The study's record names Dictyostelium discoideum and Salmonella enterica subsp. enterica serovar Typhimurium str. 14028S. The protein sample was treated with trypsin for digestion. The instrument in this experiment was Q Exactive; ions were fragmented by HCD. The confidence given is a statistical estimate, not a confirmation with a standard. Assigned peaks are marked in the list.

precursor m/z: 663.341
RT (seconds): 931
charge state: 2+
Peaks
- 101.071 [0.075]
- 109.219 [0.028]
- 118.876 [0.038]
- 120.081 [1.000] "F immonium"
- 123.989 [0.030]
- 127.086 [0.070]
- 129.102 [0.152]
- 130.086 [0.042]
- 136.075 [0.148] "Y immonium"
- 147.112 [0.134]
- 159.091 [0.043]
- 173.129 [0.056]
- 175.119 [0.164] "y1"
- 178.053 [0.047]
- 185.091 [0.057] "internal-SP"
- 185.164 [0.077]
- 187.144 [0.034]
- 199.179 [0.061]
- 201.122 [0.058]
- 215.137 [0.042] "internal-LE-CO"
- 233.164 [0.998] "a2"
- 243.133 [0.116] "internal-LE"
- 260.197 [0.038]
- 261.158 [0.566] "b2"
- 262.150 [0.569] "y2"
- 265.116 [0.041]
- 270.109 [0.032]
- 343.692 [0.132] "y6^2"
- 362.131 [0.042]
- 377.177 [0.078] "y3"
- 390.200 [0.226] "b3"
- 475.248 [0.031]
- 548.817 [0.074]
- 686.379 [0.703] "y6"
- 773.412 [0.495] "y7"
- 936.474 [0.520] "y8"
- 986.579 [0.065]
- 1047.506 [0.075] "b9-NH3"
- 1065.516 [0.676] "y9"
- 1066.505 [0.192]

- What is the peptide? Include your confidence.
  FLEYSPLVN(+0.98)SR
Confidence in the match: very strong

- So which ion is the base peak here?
  The peak at m/z 120.081 comes from F immonium, that is, the immonium ion of phenylalanine.

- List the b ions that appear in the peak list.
  b2 and b3.

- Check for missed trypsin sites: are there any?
  It has none.